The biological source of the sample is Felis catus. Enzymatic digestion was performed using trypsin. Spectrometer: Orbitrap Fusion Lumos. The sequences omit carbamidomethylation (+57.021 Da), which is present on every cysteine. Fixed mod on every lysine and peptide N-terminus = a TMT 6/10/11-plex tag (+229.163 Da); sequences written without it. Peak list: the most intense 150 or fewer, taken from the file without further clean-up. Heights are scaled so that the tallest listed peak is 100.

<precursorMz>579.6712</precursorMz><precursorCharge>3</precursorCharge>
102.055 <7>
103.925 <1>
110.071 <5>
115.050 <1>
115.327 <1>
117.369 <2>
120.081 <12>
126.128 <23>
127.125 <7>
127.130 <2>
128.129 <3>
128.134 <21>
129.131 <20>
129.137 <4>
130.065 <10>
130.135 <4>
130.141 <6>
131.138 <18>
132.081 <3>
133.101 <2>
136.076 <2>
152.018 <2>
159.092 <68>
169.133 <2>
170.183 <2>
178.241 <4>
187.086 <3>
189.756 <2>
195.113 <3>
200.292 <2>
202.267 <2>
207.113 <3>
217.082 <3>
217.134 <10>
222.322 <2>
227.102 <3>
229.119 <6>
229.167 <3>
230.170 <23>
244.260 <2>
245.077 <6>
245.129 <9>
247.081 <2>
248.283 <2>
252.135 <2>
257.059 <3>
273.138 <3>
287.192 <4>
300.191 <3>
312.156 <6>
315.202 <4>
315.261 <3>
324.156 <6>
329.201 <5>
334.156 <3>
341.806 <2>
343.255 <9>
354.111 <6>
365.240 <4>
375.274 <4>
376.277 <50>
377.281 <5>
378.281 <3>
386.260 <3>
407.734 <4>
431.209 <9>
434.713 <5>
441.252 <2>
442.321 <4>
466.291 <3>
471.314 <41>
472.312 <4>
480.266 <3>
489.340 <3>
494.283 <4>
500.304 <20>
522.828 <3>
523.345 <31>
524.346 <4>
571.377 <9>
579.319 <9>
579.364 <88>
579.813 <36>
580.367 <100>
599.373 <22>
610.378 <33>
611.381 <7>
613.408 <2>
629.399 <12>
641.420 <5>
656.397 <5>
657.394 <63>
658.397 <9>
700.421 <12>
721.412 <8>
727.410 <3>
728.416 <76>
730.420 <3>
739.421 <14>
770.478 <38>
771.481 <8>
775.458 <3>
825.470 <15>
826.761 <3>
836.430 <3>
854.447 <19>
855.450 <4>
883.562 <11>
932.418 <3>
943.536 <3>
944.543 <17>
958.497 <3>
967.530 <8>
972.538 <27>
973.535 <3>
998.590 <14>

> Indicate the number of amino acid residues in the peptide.
Residue count: 10.

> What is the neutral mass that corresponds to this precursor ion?
1735.992 Da, found by subtracting 1.00728 from the m/z and multiplying the difference by 3.

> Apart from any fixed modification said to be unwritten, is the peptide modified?
No.

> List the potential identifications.
1. LQWLLDESFK | 99%

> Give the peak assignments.
376.277 (y1 +K), 523.345 (y2 +F), 610.378 (y3 +S), 739.421 (y4 +E), 854.447 (y5 +D), 967.530 (y6 +L), 343.255 (b1 +L), 471.314 (b2 +Q), 657.394 (b3 +W), 770.478 (b4 +L), 883.562 (b5 +L), 998.590 (b6 +D), 721.412 (y4-18), 836.430 (y5-18), 315.261 (a1), 629.399 (a3), 217.082 (int. ES), 229.119 (int. LD), 245.077 (int. DE), 102.055 (immonium E), 120.081 (immonium F), 159.092 (immonium W), 230.170 (tag ion), 126.128 (tag reporter), 127.125 (tag reporter), 127.130 (tag reporter), 128.129 (tag reporter), 128.134 (tag reporter), 129.131 (tag reporter), 129.137 (tag reporter), 130.135 (tag reporter), 130.141 (tag reporter), 131.138 (tag reporter), 377.281 (y1 13C), 378.281 (y1 13C2), 524.346 (y2 13C), 611.381 (y3 13C), 658.397 (b3 13C), 771.481 (b4 13C), 855.450 (y5 13C)

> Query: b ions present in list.
b1, b2, b3, b4, b5 and b6.

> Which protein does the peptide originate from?
Aminopeptidase (ERAP1, A0ABI7WVQ6), residues 850 to 859.